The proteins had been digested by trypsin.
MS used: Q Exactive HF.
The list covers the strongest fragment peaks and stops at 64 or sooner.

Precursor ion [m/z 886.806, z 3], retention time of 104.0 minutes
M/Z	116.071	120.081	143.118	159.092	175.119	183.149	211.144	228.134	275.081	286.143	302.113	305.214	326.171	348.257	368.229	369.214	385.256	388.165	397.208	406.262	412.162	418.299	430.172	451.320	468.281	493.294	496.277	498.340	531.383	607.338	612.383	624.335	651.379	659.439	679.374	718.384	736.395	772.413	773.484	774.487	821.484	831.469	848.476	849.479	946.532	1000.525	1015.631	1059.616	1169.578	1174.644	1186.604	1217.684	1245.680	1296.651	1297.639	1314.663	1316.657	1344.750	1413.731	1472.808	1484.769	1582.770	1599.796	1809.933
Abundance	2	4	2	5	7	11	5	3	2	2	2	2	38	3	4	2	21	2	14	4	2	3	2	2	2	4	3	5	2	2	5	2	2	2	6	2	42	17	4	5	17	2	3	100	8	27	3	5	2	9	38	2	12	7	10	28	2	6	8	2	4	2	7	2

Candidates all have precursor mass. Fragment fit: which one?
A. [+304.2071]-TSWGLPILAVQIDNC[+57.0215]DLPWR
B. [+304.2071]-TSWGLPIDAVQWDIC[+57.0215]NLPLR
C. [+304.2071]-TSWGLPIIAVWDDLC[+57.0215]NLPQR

[+304.2071]-TSWGLPIDAVQWDIC[+57.0215]NLPLR, candidate B.

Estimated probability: 99%
Assignments:
mz,ion
159.092,immonium W
175.119,y1
183.149,internal-LP-CO
211.144,internal-LP
228.134,internal-VQ
275.081,internal-C[+57.0215]N
302.113,internal-WD
305.214,cleaved tag
326.171,internal-PID
368.229,y3-NH3
385.256,y3
388.165,internal-IC[+57.0215]N
397.208,internal-PIDA
406.262,b1
430.172,internal-QWD
493.294,b2
496.277,internal-PIDAV
498.340,y4
612.383,y5
624.335,internal-PIDAVQ
651.379,a3
679.374,b3
718.384,b4-H2O
736.395,b4
772.413,y6
821.484,a5
831.469,b5-H2O
849.479,b5
946.532,b6
1000.525,y8
1059.616,b7
1169.578,y9-NH3
1174.644,b8
1186.604,y9
1217.684,a9
1245.680,b9
1296.651,y10-H2O
1297.639,y10-NH3
1314.663,y10
1344.750,b10
1413.731,y11
1472.808,b11
1484.769,y12
1582.770,y13-NH3
1599.796,y13
1809.933,y15